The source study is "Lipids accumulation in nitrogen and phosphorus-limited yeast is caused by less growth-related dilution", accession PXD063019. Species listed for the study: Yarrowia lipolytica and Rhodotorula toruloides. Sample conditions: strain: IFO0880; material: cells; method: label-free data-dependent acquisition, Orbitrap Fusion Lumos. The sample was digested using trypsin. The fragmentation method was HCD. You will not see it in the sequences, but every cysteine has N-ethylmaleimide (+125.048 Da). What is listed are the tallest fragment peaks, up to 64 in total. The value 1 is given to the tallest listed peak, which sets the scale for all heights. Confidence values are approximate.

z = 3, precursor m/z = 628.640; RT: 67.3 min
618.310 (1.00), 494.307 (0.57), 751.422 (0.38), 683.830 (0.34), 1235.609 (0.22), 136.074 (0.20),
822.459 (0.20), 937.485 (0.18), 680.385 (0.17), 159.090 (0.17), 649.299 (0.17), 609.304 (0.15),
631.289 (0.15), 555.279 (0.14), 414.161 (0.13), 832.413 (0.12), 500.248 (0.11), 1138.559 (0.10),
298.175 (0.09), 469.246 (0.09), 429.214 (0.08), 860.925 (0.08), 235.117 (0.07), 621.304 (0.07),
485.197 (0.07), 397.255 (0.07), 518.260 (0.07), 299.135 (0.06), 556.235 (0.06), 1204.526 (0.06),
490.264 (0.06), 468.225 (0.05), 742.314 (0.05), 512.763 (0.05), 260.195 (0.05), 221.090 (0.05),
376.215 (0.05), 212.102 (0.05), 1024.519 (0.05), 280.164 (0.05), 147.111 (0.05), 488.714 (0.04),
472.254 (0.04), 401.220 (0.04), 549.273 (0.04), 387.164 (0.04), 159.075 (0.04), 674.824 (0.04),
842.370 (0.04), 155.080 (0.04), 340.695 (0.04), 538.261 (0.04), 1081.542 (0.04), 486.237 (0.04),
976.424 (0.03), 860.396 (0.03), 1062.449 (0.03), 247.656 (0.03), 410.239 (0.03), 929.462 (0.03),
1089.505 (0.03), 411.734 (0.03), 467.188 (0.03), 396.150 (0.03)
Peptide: YGPSLMPGGSN[Deamidated]AAWPHIK
Estimated probability: 0.99
Mods: deamidation on N11; Calculated monoisotopic mass: 1882.9036 Da; Bond coverage: 15 of 17; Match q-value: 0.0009; Precursor neutral mass: 1882.898 Da; Stretches of unproven order: P3-L5
Peak annotations: {"immonium Y": 136.074, "y1+": 147.111, "int(GP)": 155.080, "immonium W": 159.090, "int(PGG)": 212.102, "b2+": 221.090, "int(PH)": 235.117, "y4++": 247.656, "y2+": 260.195, "int(PSL-H2O)": 280.164, "int(PSL)": 298.175, "int(PGGS)": 299.135, "y5++": 340.695, "y6++": 376.215, "b4-H2O+": 387.164, "y3+": 397.255, "y7++": 411.734, "int(PGGSN[Deamidated])": 414.161, "int(PSLM)": 429.214, "y8++": 469.246, "int(PGGSN[Deamidated]A)": 485.197, "a5+": 490.264, "y4+": 494.307, "b5-H2O+": 500.248, "y9++": 512.763, "b5+": 518.260, "y16+++": 555.279, "y12-H2O++": 609.304, "y12++": 618.310, "a6+": 621.304, "b6-H2O+": 631.289, "b6+": 649.299, "y13-H2O++": 674.824, "y5+": 680.385, "y13++": 683.830, "y6+": 751.422, "y7+": 822.459, "y16++": 832.413, "b9+": 860.396, "y17++": 860.925, "y8+": 937.485, "y9+": 1024.519, "b11+": 1062.449, "y10+": 1081.542, "y11+": 1138.559, "b13+": 1204.526, "y12+": 1235.609}